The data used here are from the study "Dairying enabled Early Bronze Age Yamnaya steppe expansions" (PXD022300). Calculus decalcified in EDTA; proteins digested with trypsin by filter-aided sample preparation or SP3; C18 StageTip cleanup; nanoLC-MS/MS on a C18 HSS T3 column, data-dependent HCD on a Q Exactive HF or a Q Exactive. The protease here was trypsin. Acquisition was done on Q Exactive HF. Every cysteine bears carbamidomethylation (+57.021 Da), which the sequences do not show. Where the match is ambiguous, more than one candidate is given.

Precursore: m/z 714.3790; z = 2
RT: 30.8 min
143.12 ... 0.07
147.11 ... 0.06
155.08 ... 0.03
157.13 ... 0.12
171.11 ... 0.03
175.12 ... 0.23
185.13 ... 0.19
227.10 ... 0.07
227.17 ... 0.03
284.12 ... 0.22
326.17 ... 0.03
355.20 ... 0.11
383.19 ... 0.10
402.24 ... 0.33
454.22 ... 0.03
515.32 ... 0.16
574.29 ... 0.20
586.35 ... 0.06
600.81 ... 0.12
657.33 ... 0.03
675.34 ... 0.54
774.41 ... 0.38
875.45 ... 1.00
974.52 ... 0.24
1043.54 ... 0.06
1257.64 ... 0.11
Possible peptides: {"AVGPQ[Deamidated]VTVTGDGVAR": "80%"}
Identified fragments:
143.12 ... 0.07 = a2
147.11 ... 0.06 = n/a
155.08 ... 0.03 = int GP
157.13 ... 0.12 = n/a
171.11 ... 0.03 = b2
175.12 ... 0.23 = y1
185.13 ... 0.19 = n/a
227.10 ... 0.07 = int PQ[Deamidated]
227.17 ... 0.03 = n/a
284.12 ... 0.22 = int GPQ[Deamidated]
326.17 ... 0.03 = int PQ[Deamidated]V
355.20 ... 0.11 = n/a
383.19 ... 0.10 = int VGPQ[Deamidated]
402.24 ... 0.33 = y4
454.22 ... 0.03 = b5
515.32 ... 0.16 = n/a
574.29 ... 0.20 = y6
586.35 ... 0.06 = n/a
600.81 ... 0.12 = y12²⁺
657.33 ... 0.03 = y7-H2O
675.34 ... 0.54 = y7
774.41 ... 0.38 = y8
875.45 ... 1.00 = y9
974.52 ... 0.24 = y10
1043.54 ... 0.06 = n/a
1257.64 ... 0.11 = y13